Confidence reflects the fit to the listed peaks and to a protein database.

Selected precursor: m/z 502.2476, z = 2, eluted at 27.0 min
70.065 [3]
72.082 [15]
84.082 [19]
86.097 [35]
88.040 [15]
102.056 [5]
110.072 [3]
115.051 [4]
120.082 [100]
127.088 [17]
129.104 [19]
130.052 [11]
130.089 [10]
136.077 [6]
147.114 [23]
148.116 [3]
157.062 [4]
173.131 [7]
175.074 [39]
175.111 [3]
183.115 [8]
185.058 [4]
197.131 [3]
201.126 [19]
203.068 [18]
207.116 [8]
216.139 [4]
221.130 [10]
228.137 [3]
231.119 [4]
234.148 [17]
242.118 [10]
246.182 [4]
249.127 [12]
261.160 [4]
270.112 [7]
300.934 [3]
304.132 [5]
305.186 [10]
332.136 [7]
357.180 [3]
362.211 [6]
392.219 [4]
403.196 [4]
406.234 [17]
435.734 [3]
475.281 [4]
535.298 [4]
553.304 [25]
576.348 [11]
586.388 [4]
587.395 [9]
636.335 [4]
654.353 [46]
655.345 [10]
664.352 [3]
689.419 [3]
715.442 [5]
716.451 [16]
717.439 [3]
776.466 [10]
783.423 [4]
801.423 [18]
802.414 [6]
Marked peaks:
* 147.114 = y1 +K
* 234.148 = y2 +S
* 305.186 = y3 +A
* 406.234 = y4 +T
* 553.304 = y5 +F
* 654.353 = y6 +T
* 801.423 = y7 +F
* 203.068 = b2 +DS
* 129.104 = y1-H2O
* 130.089 = y1-NH3
* 216.139 = y2-H2O
* 535.298 = y5-H2O
* 185.058 = b2-H2O
* 88.040 = a1
* 175.074 = a2
* 221.130 = internal-FT-CO
* 249.127 = internal-FT
* 84.082 = Imm-K-NH3
* 120.082 = Imm-F
* 148.116 = y1 isotope
ID: DSFTFTASK
P(correct): 99%
Runners-up: none close
PTMs: none; Error: +14.8 ppm; Share of listed intensity explained: 57%; Cleavages seen: 7 of 8; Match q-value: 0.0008; Order not shown by the fragments: D1-S2

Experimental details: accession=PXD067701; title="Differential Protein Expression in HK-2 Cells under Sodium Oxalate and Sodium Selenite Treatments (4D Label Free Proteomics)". This one is from Homo sapiens. The sample: strain: HK-2; material: cells; treatment: sodium oxalate. The enzyme used for digestion was trypsin. Fragmentation: HCD; instrument: Q Exactive.